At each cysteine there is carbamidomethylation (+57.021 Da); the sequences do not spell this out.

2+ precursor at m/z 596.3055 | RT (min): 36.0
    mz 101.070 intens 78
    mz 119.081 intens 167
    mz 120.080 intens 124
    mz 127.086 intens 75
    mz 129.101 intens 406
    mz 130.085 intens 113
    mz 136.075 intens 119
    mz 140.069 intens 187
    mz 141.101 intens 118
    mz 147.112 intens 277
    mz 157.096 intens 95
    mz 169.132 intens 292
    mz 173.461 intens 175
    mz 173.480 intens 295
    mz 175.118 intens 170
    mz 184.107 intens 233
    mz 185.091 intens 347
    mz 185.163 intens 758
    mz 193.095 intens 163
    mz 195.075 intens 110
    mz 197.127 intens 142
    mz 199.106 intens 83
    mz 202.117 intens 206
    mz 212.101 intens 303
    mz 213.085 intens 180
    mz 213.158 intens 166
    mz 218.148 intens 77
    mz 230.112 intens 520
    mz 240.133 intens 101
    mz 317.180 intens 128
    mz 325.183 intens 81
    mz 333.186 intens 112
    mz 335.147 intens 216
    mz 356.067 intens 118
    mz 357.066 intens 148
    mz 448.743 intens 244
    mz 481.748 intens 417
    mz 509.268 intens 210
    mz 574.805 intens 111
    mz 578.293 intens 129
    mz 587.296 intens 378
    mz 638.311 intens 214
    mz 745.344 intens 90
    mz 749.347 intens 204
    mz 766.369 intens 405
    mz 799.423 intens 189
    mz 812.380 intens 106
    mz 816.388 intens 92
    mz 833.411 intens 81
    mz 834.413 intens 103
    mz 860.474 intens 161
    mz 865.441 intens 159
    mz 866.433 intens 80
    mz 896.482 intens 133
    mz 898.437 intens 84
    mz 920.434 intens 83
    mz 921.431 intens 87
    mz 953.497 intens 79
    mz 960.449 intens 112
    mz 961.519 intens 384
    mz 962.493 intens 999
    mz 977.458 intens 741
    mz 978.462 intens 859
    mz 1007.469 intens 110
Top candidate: QTPVQESGFAK
Estimated probability: 99%
Lower-ranked matches: -
Modified residues: none
Explained intensity: 38%
Cleavages seen: 7 of 10
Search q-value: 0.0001
Protein: Drebrin (H4Q32_019127, A0ABQ8LKA8)
Location: 412-422
Taxon: Labeo rohita
Ions assigned:
| m/z | ion |
|---|---|
| 147.112 | y(1)+ |
| 218.148 | y(2)+ |
| 509.268 | y(5)+ |
| 638.311 | y(6)+ |
| 766.369 | y(7)+ |
| 865.441 | y(8)+ |
| 962.493 | y(9)+ |
| 481.748 | y(9)++ |
| 230.112 | b(2)+ |
| 129.101 | y(1)-H2O+ |
| 130.085 | y(1)-NH3+ |
| 749.347 | y(7)-NH3+ |
| 212.101 | b(2)-H2O+ |
| 213.085 | b(2)-NH3+ |
| 101.070 | a(1)+ |
| 202.117 | a(2)+ |
| 587.296 | p-H2O++ |
| 325.183 | internal PVQ |
| 120.080 | imm F |
Likely also present: VIGSGTNLDSAR (2+, m/z 595.31): y(1)+ 175.118, b(2)+ 213.158, y(3)+ 333.186, y(8)+ 833.411, y(9)+ 920.434, y(10)+ 977.458

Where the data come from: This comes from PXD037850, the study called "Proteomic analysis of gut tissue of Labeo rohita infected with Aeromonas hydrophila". The sample comes from Labeo rohita. Recorded for this sample: material: intestine tissue; treatment: vehicle (PBS injection); time: 48 hours post infection. Proteins were proteolysed with trypsin. Peptides were fragmented with HCD and the spectra were recorded on Orbitrap Fusion.